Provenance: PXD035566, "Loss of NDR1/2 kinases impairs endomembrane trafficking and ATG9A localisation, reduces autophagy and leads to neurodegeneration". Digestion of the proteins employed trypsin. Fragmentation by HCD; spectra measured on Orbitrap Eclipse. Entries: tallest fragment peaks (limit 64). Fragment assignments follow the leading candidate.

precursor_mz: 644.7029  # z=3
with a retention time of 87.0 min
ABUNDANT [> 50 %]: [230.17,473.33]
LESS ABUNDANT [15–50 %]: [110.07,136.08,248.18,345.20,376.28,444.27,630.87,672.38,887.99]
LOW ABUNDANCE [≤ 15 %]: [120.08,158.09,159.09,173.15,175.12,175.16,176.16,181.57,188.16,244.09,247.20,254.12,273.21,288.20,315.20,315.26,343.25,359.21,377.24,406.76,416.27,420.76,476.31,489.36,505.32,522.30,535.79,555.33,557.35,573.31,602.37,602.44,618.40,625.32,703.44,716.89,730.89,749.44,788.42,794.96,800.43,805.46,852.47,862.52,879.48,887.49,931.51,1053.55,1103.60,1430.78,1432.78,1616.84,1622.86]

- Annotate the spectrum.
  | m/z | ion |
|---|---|
| 376.28 | y1 |
| 473.33 | y2 |
| 602.37 | y3 |
| 749.44 | y4 |
| 862.52 | y5 |
| 630.87 | y8^2 |
| 345.20 | b1 |
| 444.27 | b2 |
| 557.35 | b3 |
| 672.38 | b4 |
| 800.43 | b5 |
| 535.79 | b7^2 |
| 1053.55 | b7-17 |
| 416.27 | a2 |
| 120.08 | immonium F |
| 230.17 | cleaved tag |

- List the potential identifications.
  {"[+229.1629]-DVLDQNRIFEPK[+229.1629]": "99%"}

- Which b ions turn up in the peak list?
  b1, b2, b3, b4, b5 and b7.

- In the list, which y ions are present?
  y1, y2, y3, y4, y5 and y8.

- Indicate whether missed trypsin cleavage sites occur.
  The number of missed sites is 1: after R7.

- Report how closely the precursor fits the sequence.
  The calculated value is m/z 644.7033, and the resulting error is -0.7 ppm.